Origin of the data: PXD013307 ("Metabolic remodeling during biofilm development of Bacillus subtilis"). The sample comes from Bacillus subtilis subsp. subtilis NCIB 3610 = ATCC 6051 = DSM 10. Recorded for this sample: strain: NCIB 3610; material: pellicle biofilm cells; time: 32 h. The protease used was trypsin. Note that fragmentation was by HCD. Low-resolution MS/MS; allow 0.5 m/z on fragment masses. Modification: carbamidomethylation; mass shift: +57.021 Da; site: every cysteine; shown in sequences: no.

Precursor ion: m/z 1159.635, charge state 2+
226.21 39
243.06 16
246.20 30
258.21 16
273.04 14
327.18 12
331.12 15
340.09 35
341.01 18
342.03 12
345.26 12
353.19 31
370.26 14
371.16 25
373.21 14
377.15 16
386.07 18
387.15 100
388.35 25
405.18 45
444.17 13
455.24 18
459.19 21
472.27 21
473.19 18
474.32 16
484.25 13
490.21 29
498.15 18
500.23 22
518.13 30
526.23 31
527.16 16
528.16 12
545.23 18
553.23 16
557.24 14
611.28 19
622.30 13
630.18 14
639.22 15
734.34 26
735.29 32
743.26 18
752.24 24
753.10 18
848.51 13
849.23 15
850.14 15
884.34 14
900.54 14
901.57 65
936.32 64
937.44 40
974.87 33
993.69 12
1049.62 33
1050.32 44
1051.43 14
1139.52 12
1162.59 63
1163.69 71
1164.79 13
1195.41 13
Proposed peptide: LGLSFPQNWLLLSDQFNVVK
Certainty: 99%
Modified residues: none
Chemical formula: C110H168N26O29
Monoisotopic mass: 2317.2471 Da
Matched intensity: 33%
Precursor neutral mass: 2317.255 Da
Stretches of unproven order: L1-S4, P6-Q7, N8-L10, Q15-F16, V19-K20
Labelled peaks: 246.20 (y2 +VK), 345.26 (y3 +V), 459.19 (y4 +N), 734.34 (y6 +QF), 849.23 (y7 +D), 936.32 (y8 +S), 1049.62 (y9 +L), 1162.59 (y10 +L), 974.87 (y16 2+), 371.16 (b4), 518.13 (b5 +F), 743.26 (b7 +PQ), 327.18 (y3-H2O), 353.19 (b4-H2O), 500.23 (b5-H2O), 1139.52 (b10-NH3), 490.21 (a5), 937.44 (y8 iso1)